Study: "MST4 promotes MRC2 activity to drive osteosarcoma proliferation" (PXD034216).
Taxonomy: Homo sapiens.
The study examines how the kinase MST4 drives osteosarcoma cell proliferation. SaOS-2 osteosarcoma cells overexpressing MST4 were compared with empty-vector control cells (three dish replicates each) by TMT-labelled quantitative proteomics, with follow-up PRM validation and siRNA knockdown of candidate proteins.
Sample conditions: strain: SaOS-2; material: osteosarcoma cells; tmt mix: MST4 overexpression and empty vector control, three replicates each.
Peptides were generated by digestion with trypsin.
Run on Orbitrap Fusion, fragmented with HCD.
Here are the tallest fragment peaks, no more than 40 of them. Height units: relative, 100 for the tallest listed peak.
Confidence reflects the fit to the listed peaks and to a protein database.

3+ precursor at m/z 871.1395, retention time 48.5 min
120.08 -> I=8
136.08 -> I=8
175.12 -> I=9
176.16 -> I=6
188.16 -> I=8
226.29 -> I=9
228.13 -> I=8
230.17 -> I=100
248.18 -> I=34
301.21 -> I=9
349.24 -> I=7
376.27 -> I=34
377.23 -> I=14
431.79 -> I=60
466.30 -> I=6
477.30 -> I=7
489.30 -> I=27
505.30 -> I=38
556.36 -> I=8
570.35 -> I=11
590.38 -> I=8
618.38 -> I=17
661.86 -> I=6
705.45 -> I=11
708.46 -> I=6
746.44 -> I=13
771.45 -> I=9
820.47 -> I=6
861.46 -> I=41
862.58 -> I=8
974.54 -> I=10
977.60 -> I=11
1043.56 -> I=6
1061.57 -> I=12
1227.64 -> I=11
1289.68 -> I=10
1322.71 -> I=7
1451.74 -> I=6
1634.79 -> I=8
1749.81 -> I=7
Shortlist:
- [TMT6plex]-FQIQDISVETEDN[Deamidated]K[TMT6plex]EK[TMT6plex] (99%)
Modifications: a TMT 6/10/11-plex tag on the N-terminus, deamidation on N13, a TMT 6/10/11-plex tag on K14 and a TMT 6/10/11-plex tag on K16
Molecular formula: C106[13C]12H190N23[15N]3O39
Monoisotopic mass: 2610.3997 Da
Measured neutral mass: 2610.397 Da
Residues whose order the peaks leave open: T10-D12, K14-E15
Peaks accounted for:
376.27: y1
862.58: y3
431.79: y3(2+)
977.60: y4
489.30: y4(2+)
1322.71: y7
661.86: y7(2+)
1451.74: y8
377.23: b1
505.30: b2
618.38: b3
746.44: b4
861.46: b5
974.54: b6
1061.57: b7
1289.68: b9
1634.79: b12
1749.81: b13
1043.56: b7-H2O
349.24: a1
477.30: a2
590.38: a3
120.08: F immonium
230.17: intact tag